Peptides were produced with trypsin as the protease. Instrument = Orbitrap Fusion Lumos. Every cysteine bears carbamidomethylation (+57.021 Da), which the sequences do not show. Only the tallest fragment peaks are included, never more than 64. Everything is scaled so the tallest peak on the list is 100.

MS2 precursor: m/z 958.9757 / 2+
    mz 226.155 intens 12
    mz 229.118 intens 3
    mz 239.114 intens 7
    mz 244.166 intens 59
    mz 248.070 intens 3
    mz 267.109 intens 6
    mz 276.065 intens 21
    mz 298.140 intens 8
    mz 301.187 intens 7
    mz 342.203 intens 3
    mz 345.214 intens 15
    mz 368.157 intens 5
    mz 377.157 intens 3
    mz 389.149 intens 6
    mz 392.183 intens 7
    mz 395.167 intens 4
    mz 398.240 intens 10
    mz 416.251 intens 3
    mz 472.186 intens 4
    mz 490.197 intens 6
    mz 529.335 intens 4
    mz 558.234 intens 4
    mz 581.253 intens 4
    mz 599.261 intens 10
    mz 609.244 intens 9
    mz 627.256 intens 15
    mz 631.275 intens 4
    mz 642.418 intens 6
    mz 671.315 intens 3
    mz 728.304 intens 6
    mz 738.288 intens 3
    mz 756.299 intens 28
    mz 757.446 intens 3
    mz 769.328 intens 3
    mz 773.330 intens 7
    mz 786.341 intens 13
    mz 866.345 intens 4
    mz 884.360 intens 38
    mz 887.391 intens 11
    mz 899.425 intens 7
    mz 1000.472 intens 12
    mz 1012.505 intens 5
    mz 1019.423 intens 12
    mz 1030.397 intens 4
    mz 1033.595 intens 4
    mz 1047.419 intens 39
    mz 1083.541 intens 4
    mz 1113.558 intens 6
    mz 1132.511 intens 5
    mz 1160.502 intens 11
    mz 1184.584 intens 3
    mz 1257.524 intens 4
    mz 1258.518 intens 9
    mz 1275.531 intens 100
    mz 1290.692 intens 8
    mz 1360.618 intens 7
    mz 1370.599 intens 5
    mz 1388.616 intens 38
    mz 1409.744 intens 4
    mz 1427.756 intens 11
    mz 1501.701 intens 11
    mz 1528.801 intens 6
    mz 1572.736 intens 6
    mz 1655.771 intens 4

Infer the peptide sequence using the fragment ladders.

The 2+ precursor ion, m/z 958.9757, has neutral mass 1915.937 Da.

Reading from the C-terminal end, the y series starts at water plus a proton (19.018):
y2 244.166: +225.148 = possibly K + P
y3 345.214: +101.048 = T
y4 416.251: +71.037 = A
y5 529.335: +113.084 = L/I
y6 642.418: +113.083 = L/I
y7 757.446: +115.028 = D
y9 1033.595: +276.149 = possibly L/I + Y
y11 1290.692: +257.097 = possibly A + W, or C(+57.02) + P, or E + Q
y12 1427.756: +137.064 = H
y13 1528.801: +101.045 = T
From the final y ion to the whole peptide (MH+): 388.14 = an open gap

We read the b series from the N-terminus, starting from a proton (1.007):
b2 276.065: +275.058 = possibly C(+57.02) + D
b3 389.149: +113.084 = L/I
b4 490.197: +101.048 = T
b5 627.256: +137.059 = H
b6 756.299: +129.043 = E
b7 884.360: +128.061 = Q
b8 1047.419: +163.059 = Y
b9 1160.502: +113.083 = L/I
b10 1275.531: +115.029 = D
b11 1388.616: +113.085 = L/I
b12 1501.701: +113.085 = L/I
b13 1572.736: +71.035 = A
Subtract the last b ion from the whole peptide (MH+, less water): 326.20 = an open gap

Reading, N- to C-terminus: [gap 275.058]LTHEQYLDLLAT[gap 225.148] (unresolved stretches are given as masses). L stands for leucine or isoleucine, which have the same mass.

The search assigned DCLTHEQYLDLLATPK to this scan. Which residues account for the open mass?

The gap of 275.058 is DC(+57.02), calculated 275.058.
The gap of 225.148 is PK, calculated 225.148.
The whole peptide comes to 1915.935 Da, against 1915.937 measured.

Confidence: 99%
Identified fragments:
244.166  y_2+
345.214  y_3+
416.251  y_4+
529.335  y_5+
642.418  y_6+
757.446  y_7+
1033.595  y_9+
1290.692  y_11+
1427.756  y_12+
1528.801  y_13+
276.065  b_2+
389.149  b_3+
490.197  b_4+
627.256  b_5+
756.299  b_6+
884.360  b_7+
1047.419  b_8+
1160.502  b_9+
1275.531  b_10+
1388.616  b_11+
1501.701  b_12+
1572.736  b_13+
226.155  y_2-H2O+
398.240  y_4-H2O+
1409.744  y_12-H2O+
472.186  b_4-H2O+
609.244  b_5-H2O+
738.288  b_6-H2O+
866.345  b_7-H2O+
1030.397  b_8-NH3+
1257.524  b_10-H2O+
1370.599  b_11-H2O+
1655.771  b_14-H2O+
248.070  a_2+
599.261  a_5+
728.304  a_6+
1019.423  a_8+
1132.511  a_9+
1360.618  a_11+
229.118  int LD
239.114  int TH
267.109  int HE
342.203  int LDL
368.157  int THE
377.157  int HEQ-H2O
392.183  int YLD
395.167  int HEQ
558.234  int HEQY